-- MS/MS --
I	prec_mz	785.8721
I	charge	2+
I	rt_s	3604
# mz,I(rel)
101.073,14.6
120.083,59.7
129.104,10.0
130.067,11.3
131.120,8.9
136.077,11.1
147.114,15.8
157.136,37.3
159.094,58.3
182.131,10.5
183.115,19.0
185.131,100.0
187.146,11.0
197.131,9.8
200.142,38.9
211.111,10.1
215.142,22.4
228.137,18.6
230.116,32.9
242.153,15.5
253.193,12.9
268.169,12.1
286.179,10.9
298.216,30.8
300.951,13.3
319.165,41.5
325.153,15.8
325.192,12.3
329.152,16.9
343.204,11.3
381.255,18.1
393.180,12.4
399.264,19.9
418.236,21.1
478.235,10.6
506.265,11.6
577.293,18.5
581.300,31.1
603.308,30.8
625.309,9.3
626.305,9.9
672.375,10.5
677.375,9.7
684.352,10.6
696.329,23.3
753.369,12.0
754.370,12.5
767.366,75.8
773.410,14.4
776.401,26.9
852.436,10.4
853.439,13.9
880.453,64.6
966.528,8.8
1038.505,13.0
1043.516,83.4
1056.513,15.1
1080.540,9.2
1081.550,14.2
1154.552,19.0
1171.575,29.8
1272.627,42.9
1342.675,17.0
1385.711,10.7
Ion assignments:
329.152  y2
677.375  b6
478.235  b8(2+)
1056.513  b9
1038.505  b9-18
120.083  F immonium
136.077  Y immonium
159.094  W immonium
Hits:
#1 HEPVTIYDTWFY | 0.90
Molecular formula: C77H99N15O21; Theoretical neutral mass: 1569.7140 Da; Intensity explained: 14%; Backbone bonds with an ion: 4 of 11; Measured neutral mass: 1569.730 Da

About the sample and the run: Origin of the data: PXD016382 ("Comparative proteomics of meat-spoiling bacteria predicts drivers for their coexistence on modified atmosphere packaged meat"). Sample conditions: material: bacterial cells; medium: meat simulation medium; time: exponential growth phase. Peptides were produced with trypsin as the protease. MS2 spectra: HCD, acquired on Q Exactive HF-X.